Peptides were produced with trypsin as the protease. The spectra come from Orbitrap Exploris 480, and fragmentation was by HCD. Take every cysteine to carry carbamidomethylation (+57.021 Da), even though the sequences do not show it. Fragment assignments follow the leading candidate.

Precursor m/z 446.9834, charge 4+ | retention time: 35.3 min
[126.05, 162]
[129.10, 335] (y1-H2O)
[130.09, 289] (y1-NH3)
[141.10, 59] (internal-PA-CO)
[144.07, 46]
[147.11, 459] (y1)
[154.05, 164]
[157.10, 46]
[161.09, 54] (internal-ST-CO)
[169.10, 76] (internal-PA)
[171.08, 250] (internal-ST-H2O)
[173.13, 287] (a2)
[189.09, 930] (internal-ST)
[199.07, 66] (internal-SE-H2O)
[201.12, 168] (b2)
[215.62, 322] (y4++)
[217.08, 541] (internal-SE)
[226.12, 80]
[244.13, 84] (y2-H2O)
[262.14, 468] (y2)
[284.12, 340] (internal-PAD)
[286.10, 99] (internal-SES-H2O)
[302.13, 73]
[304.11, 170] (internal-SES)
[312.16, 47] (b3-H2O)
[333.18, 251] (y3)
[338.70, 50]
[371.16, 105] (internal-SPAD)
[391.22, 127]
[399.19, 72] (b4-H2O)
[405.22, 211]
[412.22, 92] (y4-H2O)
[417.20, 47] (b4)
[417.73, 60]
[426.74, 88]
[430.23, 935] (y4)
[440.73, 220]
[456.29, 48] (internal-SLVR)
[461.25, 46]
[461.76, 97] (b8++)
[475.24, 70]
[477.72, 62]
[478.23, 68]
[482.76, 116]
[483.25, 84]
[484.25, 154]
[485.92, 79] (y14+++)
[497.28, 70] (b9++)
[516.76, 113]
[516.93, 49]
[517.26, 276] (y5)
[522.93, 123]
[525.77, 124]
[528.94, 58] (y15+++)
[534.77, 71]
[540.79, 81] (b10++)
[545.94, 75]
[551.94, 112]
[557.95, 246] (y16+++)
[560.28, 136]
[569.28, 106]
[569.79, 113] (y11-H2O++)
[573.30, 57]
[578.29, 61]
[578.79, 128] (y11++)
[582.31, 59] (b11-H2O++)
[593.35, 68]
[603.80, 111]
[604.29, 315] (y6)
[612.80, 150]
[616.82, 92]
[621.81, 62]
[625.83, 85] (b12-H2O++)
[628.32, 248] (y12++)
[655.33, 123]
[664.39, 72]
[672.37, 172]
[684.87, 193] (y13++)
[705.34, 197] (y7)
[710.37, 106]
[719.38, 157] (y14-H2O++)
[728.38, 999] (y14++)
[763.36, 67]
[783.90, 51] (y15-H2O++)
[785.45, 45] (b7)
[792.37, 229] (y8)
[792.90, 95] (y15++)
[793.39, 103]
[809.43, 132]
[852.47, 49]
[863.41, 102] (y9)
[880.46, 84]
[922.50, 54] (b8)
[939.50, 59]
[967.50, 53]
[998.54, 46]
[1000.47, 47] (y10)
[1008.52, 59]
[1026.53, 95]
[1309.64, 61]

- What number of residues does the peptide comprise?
  Peptide length = 17 residues.

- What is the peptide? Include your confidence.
  ISESLVRHASTSSPADK - 0.99

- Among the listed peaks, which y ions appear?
  y1, y2, y3, y4, y5, y6, y7, y8, y9, y10, y11, y12, y13, y14, y15 and y16.

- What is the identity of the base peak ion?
  Peak m/z 728.38 -> y14++: the last 14 residues (SLVRHASTSSPADK), charge 2+.

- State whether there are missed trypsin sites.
  The peptide has 1, after R7.